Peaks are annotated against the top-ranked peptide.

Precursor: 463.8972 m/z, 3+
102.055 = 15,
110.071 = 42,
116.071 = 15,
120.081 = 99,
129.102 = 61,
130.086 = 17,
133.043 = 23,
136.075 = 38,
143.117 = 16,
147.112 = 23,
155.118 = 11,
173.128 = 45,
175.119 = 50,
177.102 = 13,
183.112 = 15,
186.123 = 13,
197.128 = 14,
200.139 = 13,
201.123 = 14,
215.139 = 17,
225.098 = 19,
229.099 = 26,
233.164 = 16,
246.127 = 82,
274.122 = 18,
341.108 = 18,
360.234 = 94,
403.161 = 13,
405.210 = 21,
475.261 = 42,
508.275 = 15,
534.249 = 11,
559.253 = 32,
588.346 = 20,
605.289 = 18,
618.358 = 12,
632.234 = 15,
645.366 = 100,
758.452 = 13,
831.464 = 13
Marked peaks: 175.119 y1 +R | 360.234 y2 +K[+57.0215] | 475.261 y3 +D | 588.346 y4 +I | 645.366 y5 +G | 758.452 y6 +L | 274.122 b2 +C[+57.0215]L | 403.161 b3 +E | 632.234 b5 +DN | 133.043 a1 | 246.127 a2 | 102.055 immonium E
Proposed peptide: C[+57.0215]LEDNLGIDK[+57.0215]R, probability 90%
Modifications: carbamidomethylation on C1 and carbamidomethylation on K10
Formula: C56H96N18O21S
Precursor error: -1.5 ppm
Explained intensity: 42%
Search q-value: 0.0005
Residues whose order the peaks leave open: C1-L2, D4-N5

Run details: Material from Mus musculus was analysed. Digestion was done with trypsin. Spectra were recorded on Q Exactive Plus using HCD fragmentation.